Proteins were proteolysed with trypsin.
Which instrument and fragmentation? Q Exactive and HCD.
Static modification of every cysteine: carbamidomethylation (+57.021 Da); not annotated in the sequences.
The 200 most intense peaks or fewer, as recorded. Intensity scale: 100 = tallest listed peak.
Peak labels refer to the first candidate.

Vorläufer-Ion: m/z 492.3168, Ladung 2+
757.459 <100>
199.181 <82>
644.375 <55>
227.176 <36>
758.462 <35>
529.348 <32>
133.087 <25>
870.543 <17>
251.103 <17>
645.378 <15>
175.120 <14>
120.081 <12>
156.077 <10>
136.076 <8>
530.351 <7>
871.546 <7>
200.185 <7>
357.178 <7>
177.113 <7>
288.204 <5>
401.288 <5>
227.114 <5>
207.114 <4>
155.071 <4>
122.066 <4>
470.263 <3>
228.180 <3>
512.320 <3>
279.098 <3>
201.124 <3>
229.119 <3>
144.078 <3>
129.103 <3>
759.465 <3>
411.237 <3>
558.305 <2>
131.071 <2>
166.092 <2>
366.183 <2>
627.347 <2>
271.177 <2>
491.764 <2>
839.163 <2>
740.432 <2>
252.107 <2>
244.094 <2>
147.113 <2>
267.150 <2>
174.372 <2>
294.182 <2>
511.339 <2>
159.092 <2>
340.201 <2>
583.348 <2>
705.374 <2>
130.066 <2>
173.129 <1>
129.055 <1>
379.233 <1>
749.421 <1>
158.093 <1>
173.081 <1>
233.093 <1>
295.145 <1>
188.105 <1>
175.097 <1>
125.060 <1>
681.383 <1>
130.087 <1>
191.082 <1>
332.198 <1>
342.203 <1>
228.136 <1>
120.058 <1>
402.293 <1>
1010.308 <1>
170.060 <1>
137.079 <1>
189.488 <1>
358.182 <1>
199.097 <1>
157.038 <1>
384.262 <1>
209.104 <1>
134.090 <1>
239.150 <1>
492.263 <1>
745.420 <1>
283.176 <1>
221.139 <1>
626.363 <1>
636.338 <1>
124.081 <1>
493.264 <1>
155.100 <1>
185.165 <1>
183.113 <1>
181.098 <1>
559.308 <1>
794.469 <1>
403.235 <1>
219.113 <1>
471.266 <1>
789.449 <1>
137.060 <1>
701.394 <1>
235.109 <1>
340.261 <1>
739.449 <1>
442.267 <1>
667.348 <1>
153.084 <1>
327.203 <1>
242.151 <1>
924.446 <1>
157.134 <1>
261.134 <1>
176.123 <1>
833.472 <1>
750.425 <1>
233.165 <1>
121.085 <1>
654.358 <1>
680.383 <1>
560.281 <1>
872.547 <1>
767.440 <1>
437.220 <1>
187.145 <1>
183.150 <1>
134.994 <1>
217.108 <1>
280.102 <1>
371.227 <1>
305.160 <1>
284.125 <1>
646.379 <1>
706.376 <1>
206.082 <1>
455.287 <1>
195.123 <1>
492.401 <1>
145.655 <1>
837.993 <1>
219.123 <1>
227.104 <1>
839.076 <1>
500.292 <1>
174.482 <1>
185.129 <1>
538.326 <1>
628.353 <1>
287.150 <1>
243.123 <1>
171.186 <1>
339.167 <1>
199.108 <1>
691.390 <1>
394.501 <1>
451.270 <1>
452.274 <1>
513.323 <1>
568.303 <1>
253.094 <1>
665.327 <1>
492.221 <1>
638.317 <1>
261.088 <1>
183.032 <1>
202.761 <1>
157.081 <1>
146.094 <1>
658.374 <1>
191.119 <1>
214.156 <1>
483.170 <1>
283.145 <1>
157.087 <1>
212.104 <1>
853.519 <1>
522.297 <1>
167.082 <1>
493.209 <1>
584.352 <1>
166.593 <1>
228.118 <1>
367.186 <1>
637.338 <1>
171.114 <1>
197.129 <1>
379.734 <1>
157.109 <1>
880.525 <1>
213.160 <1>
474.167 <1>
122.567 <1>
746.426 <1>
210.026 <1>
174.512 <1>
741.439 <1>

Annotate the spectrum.
175.120 (y1 +R) | 288.204 (y2 +I) | 401.288 (y3 +L) | 529.348 (y4 +Q) | 644.375 (y5 +D) | 757.459 (y6 +I) | 379.233 (y6^2) | 870.543 (y7 +L) | 227.176 (b2 +LL) | 340.261 (b3 +I) | 455.287 (b4 +D) | 583.348 (b5 +Q) | 157.109 (y1-H2O) | 158.093 (y1-NH3) | 271.177 (y2-NH3) | 384.262 (y3-NH3) | 511.339 (y4-H2O) | 512.320 (y4-NH3) | 626.363 (y5-H2O) | 627.347 (y5-NH3) | 739.449 (y6-H2O) | 740.432 (y6-NH3) | 853.519 (y7-NH3) | 199.181 (a2) | 201.124 (int ID-CO) | 214.156 (int QL-CO) | 229.119 (int ID) | 242.151 (int QL) | 244.094 (int DQ) | 342.203 (int LID) | 357.178 (int IDQ) | 470.263 (int LIDQ) | 176.123 (y1 13C) | 200.185 (a2 13C) | 228.180 (b2 13C) | 358.182 (int IDQ 13C) | 379.734 (y6^2 13C) | 402.293 (y3 13C) | 471.266 (int LIDQ 13C) | 513.323 (y4-NH3 13C) | 530.351 (y4 13C) | 584.352 (b5 13C) | 628.353 (y5-NH3 13C) | 645.378 (y5 13C) | 646.379 (y5 13C2) | 741.439 (y6-NH3 13C) | 758.462 (y6 13C) | 759.465 (y6 13C2) | 871.546 (y7 13C) | 872.547 (y7 13C2)

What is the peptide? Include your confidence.
LLIDQLIR (confident, 99%)

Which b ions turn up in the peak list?
b2, b3, b4 and b5.

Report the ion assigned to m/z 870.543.
The annotation at m/z 870.543 is y7, which stands for the last 7 residues (LIDQLIR), charge 1+.